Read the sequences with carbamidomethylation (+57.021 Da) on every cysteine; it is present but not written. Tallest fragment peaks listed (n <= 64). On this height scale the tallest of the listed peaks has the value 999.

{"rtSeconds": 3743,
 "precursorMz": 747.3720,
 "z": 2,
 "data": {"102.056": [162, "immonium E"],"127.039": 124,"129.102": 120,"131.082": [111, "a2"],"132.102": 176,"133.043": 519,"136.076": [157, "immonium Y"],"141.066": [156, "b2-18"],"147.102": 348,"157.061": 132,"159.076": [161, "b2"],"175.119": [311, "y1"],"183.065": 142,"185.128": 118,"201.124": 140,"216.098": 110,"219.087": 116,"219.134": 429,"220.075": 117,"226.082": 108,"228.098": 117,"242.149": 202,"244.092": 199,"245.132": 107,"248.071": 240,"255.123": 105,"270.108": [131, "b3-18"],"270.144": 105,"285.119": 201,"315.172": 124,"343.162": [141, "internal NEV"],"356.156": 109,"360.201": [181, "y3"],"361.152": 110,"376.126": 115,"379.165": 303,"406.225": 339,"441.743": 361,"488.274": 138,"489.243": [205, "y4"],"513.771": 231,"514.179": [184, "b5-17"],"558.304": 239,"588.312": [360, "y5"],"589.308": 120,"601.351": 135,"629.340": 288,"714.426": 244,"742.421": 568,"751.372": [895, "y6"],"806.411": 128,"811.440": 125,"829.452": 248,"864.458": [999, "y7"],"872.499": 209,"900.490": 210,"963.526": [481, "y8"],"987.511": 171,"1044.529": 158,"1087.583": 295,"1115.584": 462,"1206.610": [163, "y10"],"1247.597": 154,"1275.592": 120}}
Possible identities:
#1 GTENEVLYVENAR (prob. 0.90)
Modifications: none
Precursor error: +9.1 ppm
Neutral mass: 1492.729 Da

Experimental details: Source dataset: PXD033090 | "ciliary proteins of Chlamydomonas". The sample was prepared from Chlamydomonas reinhardtii. Sample details: strain: 21gr (CC-1690, mt+); genotype: wild type; material: cilia. Protease used: trypsin. The instrument was Q Exactive HF, and the fragmentation method was HCD.